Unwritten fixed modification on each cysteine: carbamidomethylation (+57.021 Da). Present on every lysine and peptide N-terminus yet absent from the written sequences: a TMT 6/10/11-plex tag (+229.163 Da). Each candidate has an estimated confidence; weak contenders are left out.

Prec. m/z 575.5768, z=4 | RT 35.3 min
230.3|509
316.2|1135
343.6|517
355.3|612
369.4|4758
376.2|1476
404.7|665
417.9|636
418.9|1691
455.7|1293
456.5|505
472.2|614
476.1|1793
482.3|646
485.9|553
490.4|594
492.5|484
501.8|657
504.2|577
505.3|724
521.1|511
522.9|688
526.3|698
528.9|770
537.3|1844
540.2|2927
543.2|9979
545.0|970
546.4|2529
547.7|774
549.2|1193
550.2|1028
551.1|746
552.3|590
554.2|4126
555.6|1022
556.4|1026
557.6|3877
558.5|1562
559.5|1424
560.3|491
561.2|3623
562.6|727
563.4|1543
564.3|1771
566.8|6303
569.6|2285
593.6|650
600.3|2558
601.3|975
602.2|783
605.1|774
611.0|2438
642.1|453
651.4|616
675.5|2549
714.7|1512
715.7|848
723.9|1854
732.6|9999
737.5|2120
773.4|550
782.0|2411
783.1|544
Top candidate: EIQHVNEEQETKK
Confidence: 99%
Modified residues: only the fixed ones | Theoretical neutral mass: 2298.2788 Da | Mass error: -0.3 ppm | Intensity explained: 36% | From protein: Rho GTPase-activating protein 29 (ARHGAP29, Q52LW3) | Species: Homo sapiens | Precursor neutral mass: 2298.278 Da | Residues whose order the peaks leave open: E1-I2, Q9-K12
Annotated peaks: 732.6 [y8++] | 369.4 [b4++] | 540.2 [b7++] | 600.3 [b3] | 675.5 [y7++] | 546.4 [y5++] | 611.0 [y6++] | 782.0 [y9++] | 737.5 [b4] | 476.1 [b6++] | 418.9 [b5++] | 376.2 [y1] | 601.3 [b3 iso1] | 472.2 [b2]

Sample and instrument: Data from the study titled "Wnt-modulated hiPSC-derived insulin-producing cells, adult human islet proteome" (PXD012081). Sample from Homo sapiens. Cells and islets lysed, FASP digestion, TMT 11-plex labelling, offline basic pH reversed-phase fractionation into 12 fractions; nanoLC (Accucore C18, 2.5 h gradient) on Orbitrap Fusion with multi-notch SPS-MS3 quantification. Sample details: run type: fraction series; material: hiPSC-derived pancreatic endocrine cells and adult pancreatic islets (mixed in TMT pool); extract: basic pH reversed-phase peptide fraction. Protein cleavage by trypsin. How were the spectra acquired? On Orbitrap Fusion, using CID. Fragments were measured at unit resolution, so match them within 0.5 m/z.